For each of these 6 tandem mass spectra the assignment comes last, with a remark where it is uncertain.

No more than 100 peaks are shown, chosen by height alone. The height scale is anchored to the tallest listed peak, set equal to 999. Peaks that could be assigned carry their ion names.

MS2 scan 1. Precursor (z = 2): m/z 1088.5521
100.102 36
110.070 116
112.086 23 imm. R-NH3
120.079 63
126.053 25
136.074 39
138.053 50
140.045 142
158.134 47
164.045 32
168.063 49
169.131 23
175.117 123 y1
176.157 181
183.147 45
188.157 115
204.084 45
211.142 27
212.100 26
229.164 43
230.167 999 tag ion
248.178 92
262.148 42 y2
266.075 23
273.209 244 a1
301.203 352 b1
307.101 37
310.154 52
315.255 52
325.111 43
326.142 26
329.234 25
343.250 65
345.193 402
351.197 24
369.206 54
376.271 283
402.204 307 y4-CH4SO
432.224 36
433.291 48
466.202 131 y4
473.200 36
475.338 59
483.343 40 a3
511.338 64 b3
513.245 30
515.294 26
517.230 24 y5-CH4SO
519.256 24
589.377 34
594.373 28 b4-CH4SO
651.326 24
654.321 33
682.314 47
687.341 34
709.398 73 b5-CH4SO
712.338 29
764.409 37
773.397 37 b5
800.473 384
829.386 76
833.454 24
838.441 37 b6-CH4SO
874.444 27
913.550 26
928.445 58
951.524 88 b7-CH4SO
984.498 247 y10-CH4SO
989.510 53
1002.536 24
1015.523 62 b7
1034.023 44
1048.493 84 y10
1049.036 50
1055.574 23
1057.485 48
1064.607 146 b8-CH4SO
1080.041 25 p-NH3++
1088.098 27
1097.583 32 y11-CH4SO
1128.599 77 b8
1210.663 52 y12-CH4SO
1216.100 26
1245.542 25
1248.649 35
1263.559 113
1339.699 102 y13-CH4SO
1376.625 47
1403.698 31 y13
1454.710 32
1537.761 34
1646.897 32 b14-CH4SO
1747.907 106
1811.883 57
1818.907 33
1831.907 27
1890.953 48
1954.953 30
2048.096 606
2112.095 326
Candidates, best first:
#1 [TMT6plex]-APLM[Oxidation]DELLPGLTVDGM[Oxidation]SR	about even, 40%

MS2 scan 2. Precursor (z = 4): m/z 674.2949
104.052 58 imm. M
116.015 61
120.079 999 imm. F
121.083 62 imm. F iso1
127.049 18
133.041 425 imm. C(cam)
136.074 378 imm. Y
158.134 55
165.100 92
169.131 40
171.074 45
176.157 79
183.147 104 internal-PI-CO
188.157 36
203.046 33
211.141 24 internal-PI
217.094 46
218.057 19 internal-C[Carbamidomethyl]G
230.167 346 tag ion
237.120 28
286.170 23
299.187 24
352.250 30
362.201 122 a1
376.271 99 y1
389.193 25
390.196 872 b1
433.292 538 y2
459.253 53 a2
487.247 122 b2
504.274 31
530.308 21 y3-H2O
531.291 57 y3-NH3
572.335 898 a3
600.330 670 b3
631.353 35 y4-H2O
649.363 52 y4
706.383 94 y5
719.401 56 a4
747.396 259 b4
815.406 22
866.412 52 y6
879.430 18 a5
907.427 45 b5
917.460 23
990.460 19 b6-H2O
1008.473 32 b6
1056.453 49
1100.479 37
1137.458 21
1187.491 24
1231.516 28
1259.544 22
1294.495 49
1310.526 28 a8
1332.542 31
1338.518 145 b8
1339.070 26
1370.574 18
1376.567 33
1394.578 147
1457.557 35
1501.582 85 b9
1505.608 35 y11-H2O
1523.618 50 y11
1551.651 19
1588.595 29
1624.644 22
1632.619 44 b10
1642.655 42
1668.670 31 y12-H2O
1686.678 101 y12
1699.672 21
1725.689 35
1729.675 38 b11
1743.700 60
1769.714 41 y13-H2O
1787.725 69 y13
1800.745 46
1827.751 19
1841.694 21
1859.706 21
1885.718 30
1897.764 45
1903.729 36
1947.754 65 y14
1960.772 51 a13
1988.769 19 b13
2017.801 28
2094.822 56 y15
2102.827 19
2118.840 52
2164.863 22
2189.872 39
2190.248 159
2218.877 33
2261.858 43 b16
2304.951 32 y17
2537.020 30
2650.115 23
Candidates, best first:
#1 [TMT6plex]-C[Carbamidomethyl]PIFC[Carbamidomethyl]TYEYMPVC[Carbamidomethyl]GTDGK[TMT6plex] with a calcium ion in place of two protons (+37.947 Da) (unlocalised)	highly likely, 90%

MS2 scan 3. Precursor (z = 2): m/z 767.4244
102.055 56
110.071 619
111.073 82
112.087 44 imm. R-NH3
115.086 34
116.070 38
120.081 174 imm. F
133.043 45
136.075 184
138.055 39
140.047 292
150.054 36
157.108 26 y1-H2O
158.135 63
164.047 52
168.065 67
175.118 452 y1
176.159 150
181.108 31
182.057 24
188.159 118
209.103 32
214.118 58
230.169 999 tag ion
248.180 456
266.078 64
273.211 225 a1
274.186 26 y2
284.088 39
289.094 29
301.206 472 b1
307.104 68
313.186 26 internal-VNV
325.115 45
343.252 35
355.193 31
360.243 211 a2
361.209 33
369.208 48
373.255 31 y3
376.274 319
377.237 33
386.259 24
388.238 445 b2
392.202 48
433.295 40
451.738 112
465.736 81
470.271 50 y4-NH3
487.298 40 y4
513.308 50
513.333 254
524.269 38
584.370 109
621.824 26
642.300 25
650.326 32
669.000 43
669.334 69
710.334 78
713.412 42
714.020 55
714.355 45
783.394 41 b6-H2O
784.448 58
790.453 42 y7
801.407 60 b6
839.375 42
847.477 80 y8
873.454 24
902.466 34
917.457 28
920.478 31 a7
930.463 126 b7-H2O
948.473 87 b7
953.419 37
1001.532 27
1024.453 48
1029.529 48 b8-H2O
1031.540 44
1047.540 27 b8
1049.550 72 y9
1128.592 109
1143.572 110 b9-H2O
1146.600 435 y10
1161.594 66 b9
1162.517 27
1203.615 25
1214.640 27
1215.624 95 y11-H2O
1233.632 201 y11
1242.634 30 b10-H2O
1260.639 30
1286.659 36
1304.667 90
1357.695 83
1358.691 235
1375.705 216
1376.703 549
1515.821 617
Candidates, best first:
#1 [TMT6plex]-ASPW[Oxidation]GGFVNVVR	more likely than not, 75%

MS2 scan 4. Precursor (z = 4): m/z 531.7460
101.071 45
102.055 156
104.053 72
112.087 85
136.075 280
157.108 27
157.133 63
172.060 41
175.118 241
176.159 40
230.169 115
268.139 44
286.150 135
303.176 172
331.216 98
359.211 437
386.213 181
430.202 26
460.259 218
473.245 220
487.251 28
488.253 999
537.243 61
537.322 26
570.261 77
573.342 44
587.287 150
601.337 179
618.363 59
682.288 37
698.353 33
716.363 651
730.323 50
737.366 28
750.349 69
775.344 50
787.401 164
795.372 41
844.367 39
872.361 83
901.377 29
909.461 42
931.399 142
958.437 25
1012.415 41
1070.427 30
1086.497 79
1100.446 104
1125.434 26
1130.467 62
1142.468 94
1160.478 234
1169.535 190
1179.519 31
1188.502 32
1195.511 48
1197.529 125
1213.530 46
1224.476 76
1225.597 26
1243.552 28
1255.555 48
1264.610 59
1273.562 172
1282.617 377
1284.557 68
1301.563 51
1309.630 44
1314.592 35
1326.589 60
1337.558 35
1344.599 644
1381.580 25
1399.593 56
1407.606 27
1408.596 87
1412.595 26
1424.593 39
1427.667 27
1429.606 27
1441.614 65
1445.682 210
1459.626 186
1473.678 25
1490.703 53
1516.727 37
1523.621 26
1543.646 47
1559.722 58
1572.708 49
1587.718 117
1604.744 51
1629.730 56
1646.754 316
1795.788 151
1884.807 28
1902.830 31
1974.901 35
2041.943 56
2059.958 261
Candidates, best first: not identified

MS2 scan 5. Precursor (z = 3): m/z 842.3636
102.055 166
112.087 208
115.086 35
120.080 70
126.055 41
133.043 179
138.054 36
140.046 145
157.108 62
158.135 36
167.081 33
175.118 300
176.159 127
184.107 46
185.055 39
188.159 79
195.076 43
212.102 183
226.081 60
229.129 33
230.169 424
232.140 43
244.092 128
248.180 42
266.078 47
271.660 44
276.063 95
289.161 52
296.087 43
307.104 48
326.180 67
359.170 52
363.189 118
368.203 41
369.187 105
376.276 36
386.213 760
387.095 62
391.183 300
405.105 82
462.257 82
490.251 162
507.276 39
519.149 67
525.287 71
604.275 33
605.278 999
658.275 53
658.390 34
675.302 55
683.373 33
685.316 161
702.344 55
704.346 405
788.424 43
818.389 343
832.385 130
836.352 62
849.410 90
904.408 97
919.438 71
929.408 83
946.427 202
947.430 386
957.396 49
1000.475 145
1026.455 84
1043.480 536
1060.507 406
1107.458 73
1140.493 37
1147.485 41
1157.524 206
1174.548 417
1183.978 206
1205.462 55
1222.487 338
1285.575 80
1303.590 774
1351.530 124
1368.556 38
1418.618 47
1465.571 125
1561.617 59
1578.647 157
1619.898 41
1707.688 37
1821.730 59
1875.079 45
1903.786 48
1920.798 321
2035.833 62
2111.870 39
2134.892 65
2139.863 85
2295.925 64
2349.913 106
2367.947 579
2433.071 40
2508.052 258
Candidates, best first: unknown

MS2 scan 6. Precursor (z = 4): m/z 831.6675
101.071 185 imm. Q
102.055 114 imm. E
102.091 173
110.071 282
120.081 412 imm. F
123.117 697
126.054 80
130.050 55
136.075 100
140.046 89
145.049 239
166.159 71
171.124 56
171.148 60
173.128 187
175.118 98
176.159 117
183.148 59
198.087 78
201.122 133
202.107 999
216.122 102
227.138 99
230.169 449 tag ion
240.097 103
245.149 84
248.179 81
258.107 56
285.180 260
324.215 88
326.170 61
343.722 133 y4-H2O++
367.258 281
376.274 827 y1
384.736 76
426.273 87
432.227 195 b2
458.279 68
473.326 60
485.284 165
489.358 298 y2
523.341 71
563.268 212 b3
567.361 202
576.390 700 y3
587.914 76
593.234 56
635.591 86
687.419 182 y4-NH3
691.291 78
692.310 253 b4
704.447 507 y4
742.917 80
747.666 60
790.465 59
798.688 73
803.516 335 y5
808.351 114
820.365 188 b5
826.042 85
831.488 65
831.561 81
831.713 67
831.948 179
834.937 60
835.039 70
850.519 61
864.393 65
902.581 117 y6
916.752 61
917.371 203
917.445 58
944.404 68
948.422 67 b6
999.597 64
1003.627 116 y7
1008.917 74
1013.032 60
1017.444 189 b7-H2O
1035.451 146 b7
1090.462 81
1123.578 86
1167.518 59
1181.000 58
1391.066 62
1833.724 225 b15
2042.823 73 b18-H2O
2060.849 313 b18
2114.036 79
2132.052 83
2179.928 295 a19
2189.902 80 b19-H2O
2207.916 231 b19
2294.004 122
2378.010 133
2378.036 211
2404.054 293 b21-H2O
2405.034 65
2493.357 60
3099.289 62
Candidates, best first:
#1 [TMT6plex]-SDMEQQSIEGASTSDAVGFITVVQSLK[TMT6plex] and a potassium ion in place of a proton (+37.956 Da), position not fixed by the fragments	highly likely, 90%

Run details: The sample derives from Nematostella vectensis. The enzyme used for digestion was trypsin. Instrument for these spectra: Q Exactive.